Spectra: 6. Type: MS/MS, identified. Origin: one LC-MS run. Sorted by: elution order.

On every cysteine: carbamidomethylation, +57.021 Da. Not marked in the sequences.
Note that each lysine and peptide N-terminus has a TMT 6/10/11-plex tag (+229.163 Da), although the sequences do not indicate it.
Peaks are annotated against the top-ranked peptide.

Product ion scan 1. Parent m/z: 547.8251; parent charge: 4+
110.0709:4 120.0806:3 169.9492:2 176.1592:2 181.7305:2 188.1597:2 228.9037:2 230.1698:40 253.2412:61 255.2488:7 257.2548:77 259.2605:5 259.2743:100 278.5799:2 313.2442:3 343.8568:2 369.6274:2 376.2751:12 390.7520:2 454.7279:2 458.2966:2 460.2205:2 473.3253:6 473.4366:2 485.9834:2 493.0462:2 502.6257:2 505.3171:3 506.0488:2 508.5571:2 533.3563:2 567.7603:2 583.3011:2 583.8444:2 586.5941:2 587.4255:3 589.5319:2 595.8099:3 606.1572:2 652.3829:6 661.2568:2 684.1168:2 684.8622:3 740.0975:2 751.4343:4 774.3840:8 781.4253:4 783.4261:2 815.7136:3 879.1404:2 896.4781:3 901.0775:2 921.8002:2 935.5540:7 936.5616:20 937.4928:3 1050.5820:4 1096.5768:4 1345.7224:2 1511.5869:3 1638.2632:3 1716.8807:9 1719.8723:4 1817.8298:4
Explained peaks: [(376.2751, "y1 +K"), (505.3171, "y2 +E"), (652.3829, "y3 +F"), (781.4253, "y4 +E"), (587.4255, "b1 +K"), (935.5540, "b4 +FNS"), (1050.5820, "b5 +D"), (120.0806, "Imm-F"), (230.1698, "tag ion")]
Call: KFNSDKEFEK
Certainty: good, 90%
Alternatives: none
Calculated monoisotopic mass: 2187.2711 Da; Mass error: +0.1 ppm; Share of listed intensity explained: 17%

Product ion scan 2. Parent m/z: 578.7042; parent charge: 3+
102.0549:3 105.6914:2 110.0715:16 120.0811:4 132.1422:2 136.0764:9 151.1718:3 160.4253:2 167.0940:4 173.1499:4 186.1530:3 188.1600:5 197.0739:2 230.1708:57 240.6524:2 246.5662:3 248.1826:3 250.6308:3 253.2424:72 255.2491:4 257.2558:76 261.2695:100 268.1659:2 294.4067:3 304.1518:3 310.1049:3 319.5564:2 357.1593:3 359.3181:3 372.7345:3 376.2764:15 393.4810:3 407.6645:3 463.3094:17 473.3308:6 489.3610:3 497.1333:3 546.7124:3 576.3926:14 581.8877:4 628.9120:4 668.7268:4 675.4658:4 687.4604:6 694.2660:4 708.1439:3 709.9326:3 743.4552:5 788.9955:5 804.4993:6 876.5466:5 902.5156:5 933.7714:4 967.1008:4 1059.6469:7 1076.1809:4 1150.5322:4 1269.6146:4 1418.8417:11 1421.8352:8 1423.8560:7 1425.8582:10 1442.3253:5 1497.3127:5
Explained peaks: [(376.2764, "y1 +K"), (463.3094, "y2 +S"), (576.3926, "y3 +I"), (675.4658, "y4 +V"), (804.4993, "y5 +E"), (1059.6469, "b5"), (102.0549, "Imm-E"), (230.1708, "tag ion")]
Call: TKLEEVISK
Certainty: good, 90%
Alternatives: none
Calculated monoisotopic mass: 1733.0907 Da; Mass error: +0.0 ppm; Share of listed intensity explained: 20%

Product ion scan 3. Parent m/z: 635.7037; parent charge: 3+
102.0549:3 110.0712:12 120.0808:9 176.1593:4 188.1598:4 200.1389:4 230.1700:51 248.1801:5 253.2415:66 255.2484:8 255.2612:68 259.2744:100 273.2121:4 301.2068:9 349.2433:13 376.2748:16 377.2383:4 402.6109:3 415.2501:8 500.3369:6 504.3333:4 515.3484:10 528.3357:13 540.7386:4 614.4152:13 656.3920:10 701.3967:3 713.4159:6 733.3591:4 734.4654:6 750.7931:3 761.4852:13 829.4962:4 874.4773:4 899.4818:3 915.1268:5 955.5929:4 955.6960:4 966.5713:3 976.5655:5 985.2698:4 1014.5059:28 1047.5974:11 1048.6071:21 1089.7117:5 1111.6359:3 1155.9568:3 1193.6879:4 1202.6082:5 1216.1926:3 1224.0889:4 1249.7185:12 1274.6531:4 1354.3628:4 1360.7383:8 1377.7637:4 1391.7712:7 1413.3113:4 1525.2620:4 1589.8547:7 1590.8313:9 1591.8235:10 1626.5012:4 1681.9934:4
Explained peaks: [(376.2748, "y1 +K"), (1249.7185, "y9"), (1377.7637, "y10 +Q"), (301.2068, "b1 +A"), (415.2501, "b2 +N"), (528.3357, "b3 +L"), (656.3920, "b4 +Q"), (713.4159, "b5 +G"), (899.4818, "b7 +GE"), (1014.5059, "b8 +D"), (1274.6531, "b10 +LF"), (515.3484, "y2-NH3"), (614.4152, "y3-NH3"), (761.4852, "y4-NH3"), (1360.7383, "y10-NH3"), (273.2121, "a1"), (500.3369, "a3"), (102.0549, "Imm-E"), (120.0808, "Imm-F"), (230.1700, "tag ion")]
Call: ANLQGGEDLFVRK
Certainty: firm, 99%
Alternatives: none
Calculated monoisotopic mass: 1904.0885 Da; Mass error: +0.4 ppm; Share of listed intensity explained: 33%

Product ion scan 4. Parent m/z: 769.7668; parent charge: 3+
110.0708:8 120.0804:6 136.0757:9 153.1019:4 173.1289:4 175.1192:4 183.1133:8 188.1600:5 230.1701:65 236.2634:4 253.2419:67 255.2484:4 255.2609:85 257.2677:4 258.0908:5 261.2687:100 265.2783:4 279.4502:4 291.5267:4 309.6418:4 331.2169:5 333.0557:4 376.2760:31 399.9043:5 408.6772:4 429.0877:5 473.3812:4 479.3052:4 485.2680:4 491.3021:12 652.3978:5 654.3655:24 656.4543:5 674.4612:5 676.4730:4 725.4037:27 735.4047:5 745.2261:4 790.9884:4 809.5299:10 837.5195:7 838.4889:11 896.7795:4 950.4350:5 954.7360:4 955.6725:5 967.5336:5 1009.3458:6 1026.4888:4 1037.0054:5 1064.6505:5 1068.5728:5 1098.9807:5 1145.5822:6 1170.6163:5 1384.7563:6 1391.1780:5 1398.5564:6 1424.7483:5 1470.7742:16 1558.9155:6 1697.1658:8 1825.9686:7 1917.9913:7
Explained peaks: [(376.2760, "y1 +K"), (491.3021, "y2 +D"), (654.3655, "y3 +Y"), (725.4037, "y4 +A"), (838.4889, "y5 +I"), (967.5336, "y6 +E"), (1068.5728, "y7 +T"), (1470.7742, "y11"), (674.4612, "b2 +SK"), (837.5195, "b3 +Y"), (735.4047, "b9++"), (656.4543, "b2-H2O"), (809.5299, "a3"), (120.0804, "Imm-F"), (136.0757, "Imm-Y"), (230.1701, "tag ion")]
Call: SKYPGTFTEIAYDK
Certainty: firm, 99%
Alternatives: none
Calculated monoisotopic mass: 2306.2767 Da; Mass error: +0.8 ppm; Share of listed intensity explained: 34%

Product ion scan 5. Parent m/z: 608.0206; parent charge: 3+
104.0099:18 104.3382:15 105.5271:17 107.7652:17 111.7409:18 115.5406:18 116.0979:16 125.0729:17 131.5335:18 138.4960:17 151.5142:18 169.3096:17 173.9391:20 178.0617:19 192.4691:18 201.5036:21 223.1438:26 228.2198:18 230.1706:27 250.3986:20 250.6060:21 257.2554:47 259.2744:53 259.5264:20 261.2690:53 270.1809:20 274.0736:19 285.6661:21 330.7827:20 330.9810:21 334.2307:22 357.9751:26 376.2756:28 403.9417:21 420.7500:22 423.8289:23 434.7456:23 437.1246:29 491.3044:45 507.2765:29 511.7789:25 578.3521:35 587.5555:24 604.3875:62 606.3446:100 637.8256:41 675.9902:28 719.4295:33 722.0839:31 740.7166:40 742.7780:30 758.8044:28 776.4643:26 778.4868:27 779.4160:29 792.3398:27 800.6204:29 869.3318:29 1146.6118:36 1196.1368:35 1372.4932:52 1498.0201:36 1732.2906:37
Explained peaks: [(376.2756, "y1 +K"), (491.3044, "y2 +D"), (604.3875, "y3 +I"), (507.2765, "b2 +YN"), (606.3446, "b3 +V"), (719.4295, "b4 +L"), (578.3521, "a3"), (270.1809, "int(VLG)"), (230.1706, "tag ion")]
Call: YNVLGTNNIIDK
Certainty: firm, 99%
Alternatives: none
Calculated monoisotopic mass: 1821.0402 Da; Mass error: -0.1 ppm; Share of listed intensity explained: 21%

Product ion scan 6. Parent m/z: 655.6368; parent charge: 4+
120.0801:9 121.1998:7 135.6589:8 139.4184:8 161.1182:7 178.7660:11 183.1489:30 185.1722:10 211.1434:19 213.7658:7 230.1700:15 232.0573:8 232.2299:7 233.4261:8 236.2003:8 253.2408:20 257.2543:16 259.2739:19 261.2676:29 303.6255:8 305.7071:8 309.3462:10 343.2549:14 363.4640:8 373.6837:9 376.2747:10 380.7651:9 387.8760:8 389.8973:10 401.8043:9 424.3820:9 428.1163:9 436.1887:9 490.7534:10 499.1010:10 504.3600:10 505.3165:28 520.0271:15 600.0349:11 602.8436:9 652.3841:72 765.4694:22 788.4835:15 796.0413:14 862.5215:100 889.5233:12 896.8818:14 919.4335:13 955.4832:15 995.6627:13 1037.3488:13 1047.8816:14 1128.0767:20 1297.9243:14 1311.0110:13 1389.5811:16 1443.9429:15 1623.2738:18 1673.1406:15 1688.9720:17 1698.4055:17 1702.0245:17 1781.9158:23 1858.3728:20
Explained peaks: [(376.2747, "y1 +K"), (505.3165, "y2 +E"), (652.3841, "y3 +F"), (765.4694, "y4 +L"), (862.5215, "y5 +P"), (343.2549, "b1 +I"), (120.0801, "Imm-F"), (230.1700, "tag ion")]
Call: IPKDVFEDELIPLFEK
Certainty: good, 90%
Alternatives: none
Calculated monoisotopic mass: 2618.5180 Da; Mass error: +0.0 ppm; Share of listed intensity explained: 27%

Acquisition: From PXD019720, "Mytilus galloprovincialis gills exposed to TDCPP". The specimen is from Mytilus galloprovincialis. The sample: run type: fraction series; material: gills; mixed conditions: control, solvent control (acetone) and TDCPP 10 µg/L at 7 and 28 days; extract: high pH reversed-phase peptide fraction; fraction: fraction 6. The protease here was trypsin. MS/MS acquired on LTQ Orbitrap Elite.